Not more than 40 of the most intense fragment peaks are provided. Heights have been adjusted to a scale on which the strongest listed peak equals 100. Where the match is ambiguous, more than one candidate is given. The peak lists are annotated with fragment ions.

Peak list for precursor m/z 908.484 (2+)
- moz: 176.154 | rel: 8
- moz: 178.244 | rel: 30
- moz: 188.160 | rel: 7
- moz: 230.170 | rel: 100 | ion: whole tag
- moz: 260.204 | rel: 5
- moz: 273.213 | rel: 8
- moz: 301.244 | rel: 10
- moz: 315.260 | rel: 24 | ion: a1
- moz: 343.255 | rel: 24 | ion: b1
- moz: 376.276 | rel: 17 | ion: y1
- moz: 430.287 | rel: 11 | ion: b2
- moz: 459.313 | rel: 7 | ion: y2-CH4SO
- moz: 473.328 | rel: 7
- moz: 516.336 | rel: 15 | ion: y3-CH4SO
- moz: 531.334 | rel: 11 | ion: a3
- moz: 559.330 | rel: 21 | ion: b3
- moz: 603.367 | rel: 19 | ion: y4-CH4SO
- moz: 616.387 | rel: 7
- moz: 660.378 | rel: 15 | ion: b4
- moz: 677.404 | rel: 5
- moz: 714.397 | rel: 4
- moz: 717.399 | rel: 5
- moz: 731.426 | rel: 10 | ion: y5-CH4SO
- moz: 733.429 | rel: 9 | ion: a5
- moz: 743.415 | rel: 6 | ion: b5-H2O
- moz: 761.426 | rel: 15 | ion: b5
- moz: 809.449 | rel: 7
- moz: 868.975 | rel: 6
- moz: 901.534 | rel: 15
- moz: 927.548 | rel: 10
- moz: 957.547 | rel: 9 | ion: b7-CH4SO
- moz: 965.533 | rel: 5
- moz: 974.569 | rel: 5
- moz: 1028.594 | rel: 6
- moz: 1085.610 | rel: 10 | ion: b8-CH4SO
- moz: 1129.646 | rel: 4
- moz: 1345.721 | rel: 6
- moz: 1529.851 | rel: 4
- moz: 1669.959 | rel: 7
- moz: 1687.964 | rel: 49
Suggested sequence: [TMT6plex]-ISETTM[Oxidation]LQSGM[Oxidation]K[TMT6plex]
Conf.: very strong, 99%
Formula: C70[13C]8H136N16[15N]2O26S2
Intensity explained: 59%
Backbone bonds with an ion: 6 of 11
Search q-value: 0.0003
From protein: Afadin (AFDN, P55196)
Protein's organism: Homo sapiens
Residues the ladder does not order: M6-M11

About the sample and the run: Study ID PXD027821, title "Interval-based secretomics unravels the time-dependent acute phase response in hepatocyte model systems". Sample source (organism): Homo sapiens. Sample conditions: material: secretome (cell culture supernatant). Enzyme: trypsin. Instrument of acquisition: Q Exactive.